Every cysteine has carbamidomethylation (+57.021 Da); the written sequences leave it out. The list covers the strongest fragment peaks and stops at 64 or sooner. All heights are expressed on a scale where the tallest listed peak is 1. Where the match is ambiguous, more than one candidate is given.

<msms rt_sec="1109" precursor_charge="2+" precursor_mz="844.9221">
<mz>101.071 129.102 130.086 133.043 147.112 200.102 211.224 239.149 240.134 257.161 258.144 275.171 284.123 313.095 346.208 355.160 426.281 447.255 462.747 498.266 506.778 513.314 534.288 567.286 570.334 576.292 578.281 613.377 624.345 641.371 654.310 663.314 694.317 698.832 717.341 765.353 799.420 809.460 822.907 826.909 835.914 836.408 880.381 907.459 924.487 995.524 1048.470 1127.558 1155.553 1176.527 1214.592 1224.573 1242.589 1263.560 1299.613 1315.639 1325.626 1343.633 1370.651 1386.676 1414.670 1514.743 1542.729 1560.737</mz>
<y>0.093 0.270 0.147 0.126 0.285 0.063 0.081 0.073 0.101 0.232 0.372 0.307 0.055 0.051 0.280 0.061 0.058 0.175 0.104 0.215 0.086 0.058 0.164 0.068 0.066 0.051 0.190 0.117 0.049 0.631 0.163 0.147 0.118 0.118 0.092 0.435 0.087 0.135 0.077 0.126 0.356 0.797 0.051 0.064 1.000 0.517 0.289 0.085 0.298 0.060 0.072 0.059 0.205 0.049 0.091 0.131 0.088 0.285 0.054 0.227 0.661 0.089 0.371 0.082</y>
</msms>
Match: RVGLSGAPADACSTAQK
Reliability: 99%
PTMs: only the fixed ones; Monoisotopic mass: 1687.8312 Da; Precursor error: -0.9 ppm; Backbone bonds with an ion: 13 of 16; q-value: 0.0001; Protein: N-acylneuraminate cytidylyltransferase (CMAS, Q8NFW8); Measured neutral mass: 1687.830 Da
Fragment annotation: 101.071 (imm Q), 129.102 (y(1)-H2O), 130.086 (y(1)-NH3), 133.043 (imm C(cam)), 147.112 (y(1)), 200.102 (int AQ), 239.149 (b(2)-NH3), 240.134 (int APA), 257.161 (y(2)-H2O), 258.144 (y(2)-NH3), 275.171 (y(2)), 284.123 (int PAD), 346.208 (y(3)), 355.160 (int APAD), 426.281 (b(4)), 447.255 (y(4)), 462.747 (b(10)^2+), 498.266 (b(11)^2+), 513.314 (b(5)), 534.288 (y(5)), 570.334 (b(6)), 578.281 (b(12)^2+), 613.377 (a(7)), 624.345 (b(7)-NH3), 641.371 (b(7)), 663.314 (b(14)-H2O^2+), 694.317 (y(6)), 698.832 (b(15)-H2O^2+), 717.341 (y(15)^2+), 765.353 (y(7)), 809.460 (b(9)), 835.914 (precursor-H2O^2+), 836.408 (precursor-NH3^2+), 880.381 (y(8)), 907.459 (b(10)-NH3), 924.487 (b(10)), 995.524 (b(11)), 1048.470 (y(10)), 1127.558 (a(12)), 1155.553 (b(12)), 1176.527 (y(12)), 1214.592 (a(13)), 1224.573 (b(13)-H2O), 1242.589 (b(13)), 1263.560 (y(13)), 1315.639 (a(14)), 1325.626 (b(14)-H2O), 1343.633 (b(14)), 1386.676 (a(15)), 1414.670 (b(15)), 1514.743 (a(16)), 1542.729 (b(16))

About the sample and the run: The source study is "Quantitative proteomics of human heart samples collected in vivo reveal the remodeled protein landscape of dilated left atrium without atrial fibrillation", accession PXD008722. The sample is from Homo sapiens. Recorded for this sample: material: right atrium biopsy; clinical group: mitral valve regurgitation; fraction: 2. The enzyme used for digestion was trypsin. Instrument and fragmentation method: Q Exactive, HCD.